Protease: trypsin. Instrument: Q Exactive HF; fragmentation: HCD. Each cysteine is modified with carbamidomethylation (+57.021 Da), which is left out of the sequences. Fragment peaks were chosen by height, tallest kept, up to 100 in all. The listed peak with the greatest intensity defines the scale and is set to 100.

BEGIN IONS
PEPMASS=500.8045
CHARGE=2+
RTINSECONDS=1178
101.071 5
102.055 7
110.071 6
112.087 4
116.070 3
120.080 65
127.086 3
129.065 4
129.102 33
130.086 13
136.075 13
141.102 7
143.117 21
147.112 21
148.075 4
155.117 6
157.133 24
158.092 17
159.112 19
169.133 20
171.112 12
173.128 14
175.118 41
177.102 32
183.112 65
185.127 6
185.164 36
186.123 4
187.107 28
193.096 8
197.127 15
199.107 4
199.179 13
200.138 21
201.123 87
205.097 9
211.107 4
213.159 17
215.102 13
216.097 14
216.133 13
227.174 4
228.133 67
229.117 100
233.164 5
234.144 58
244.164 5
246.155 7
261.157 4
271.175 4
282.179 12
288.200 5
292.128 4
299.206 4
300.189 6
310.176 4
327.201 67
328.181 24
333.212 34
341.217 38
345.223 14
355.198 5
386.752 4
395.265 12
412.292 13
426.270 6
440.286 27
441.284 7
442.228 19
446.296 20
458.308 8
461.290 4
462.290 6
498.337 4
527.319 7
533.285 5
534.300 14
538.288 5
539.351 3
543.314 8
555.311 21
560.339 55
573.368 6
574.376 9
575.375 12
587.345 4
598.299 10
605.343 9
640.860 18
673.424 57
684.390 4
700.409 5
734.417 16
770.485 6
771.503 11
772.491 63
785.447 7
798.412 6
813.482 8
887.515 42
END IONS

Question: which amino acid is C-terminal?
That is lysine (K).

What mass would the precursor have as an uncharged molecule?
From (m/z − 1.00728) × 2 we get 999.594 Da.

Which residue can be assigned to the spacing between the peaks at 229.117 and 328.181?
The two peaks differ by 99.064; this matches valine (V), residue mass 99.068.

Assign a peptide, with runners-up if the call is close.
LDVINLVSK
Estimated probability: 99%

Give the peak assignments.
y1-H2O = 129.102 | y1-NH3 = 130.086 | y1 = 147.112 | a2 = 201.123 | b2-H2O = 211.107 | y2-H2O = 216.133 | b2 = 229.117 | y2 = 234.144 | a3 = 300.189 | b3-H2O = 310.176 | int VIN = 327.201 | b3 = 328.181 | y3 = 333.212 | int INL = 341.217 | y7++ = 386.752 | int VINL = 440.286 | int DVIN = 442.228 | y4 = 446.296 | a5 = 527.319 | b5-NH3 = 538.288 | y5-NH3 = 543.314 | b5 = 555.311 | y5 = 560.339 | y6 = 673.424 | y7 = 772.491 | y8 = 887.515

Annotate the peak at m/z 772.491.
The peak at m/z 772.491 comes from y7, that is, the last 7 residues (VINLVSK), charge 1+.